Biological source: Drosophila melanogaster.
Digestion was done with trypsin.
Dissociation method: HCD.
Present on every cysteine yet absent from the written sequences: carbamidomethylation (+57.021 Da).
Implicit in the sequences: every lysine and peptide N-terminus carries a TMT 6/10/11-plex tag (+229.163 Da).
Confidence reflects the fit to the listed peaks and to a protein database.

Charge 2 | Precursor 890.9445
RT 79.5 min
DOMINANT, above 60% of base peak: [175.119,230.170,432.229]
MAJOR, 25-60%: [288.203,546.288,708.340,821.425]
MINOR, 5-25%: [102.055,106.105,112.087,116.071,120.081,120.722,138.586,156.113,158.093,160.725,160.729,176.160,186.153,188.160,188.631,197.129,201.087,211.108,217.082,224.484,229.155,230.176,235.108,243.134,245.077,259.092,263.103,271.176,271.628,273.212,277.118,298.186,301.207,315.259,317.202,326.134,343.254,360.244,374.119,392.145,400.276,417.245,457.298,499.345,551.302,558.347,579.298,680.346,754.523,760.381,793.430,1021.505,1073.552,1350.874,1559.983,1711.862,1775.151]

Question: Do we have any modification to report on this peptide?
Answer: No.

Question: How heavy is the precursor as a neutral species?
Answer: M = (m/z − 1.00728) × 2 = 1779.874 Da.

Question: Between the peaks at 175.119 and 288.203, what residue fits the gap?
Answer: The observed gap, 113.084, agrees with the residue mass of leucine or isoleucine (L/I), 113.084.

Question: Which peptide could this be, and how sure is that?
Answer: SDFELAEVDEEIR - firm

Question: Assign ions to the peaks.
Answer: imm(E) 102.055 | imm(R-NH3) 112.087 | imm(F) 120.081 | y1-NH3 158.093 | y1 175.119 | int AE 201.087 | int DE-CO 217.082 | intact tag 230.170 | int DF-CO 235.108 | int EL 243.134 | int DE 245.077 | int EE 259.092 | int DF 263.103 | y2-NH3 271.176 | int FE 277.118 | y2 288.203 | b1 317.202 | int DEE 374.119 | int DFE 392.145 | y3 417.245 | b2 432.229 | y4 546.288 | a3 551.302 | b3 579.298 | a4 680.346 | b4 708.340 | y6 760.381 | a5 793.430 | b5 821.425 | b7 1021.505 | y9 1073.552